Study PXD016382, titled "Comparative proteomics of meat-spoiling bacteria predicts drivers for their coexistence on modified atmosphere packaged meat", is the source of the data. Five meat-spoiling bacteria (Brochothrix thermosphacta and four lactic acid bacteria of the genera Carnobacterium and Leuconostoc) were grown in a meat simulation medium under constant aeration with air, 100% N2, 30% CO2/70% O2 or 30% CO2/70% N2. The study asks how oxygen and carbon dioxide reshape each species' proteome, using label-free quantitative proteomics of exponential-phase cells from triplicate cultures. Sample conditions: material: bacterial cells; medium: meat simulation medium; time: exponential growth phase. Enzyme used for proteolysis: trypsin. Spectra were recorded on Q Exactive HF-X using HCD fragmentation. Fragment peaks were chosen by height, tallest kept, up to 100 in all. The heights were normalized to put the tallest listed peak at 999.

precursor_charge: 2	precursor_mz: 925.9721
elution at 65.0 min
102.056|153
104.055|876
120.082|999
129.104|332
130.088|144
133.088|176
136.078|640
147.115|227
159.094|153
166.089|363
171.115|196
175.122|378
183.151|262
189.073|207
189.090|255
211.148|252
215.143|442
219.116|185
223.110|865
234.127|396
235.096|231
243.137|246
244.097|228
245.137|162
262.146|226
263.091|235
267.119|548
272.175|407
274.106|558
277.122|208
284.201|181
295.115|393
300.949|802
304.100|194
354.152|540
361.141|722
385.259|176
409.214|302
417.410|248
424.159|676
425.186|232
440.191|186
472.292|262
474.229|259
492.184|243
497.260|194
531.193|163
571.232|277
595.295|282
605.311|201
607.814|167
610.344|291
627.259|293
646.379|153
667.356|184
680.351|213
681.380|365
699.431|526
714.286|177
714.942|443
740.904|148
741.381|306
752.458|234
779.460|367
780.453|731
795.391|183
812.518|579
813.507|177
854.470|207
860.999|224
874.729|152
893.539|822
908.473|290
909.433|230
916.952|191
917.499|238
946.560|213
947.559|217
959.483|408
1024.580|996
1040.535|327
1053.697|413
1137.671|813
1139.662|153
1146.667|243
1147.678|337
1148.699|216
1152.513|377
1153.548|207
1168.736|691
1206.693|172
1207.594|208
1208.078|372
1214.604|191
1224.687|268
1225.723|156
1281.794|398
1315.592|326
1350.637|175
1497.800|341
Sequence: LGLPYHVIMLSTGDMGF
ID confidence: 0.99
Precursor error: +10.3 ppm; Share of listed intensity explained: 37%; Observed mass: 1849.930 Da
Annotated peaks:
immonium M 104.06
immonium F 120.08
immonium Y 136.08
y1 166.09
b2 171.12
y2 223.11
int. TGD 274.11
b3 284.20
int. GDM 304.10
y3 354.15
int. STGD 361.14
int. PYHV 497.26
int. PYHVI 610.34
y6 627.26
b6 681.38
y7 714.29
int. PYHVIM 741.38
a7 752.46
b7 780.45
b8 893.54
b9 1024.58
b10 1137.67
b11-H2O 1206.69
b11 1224.69
b14 1497.80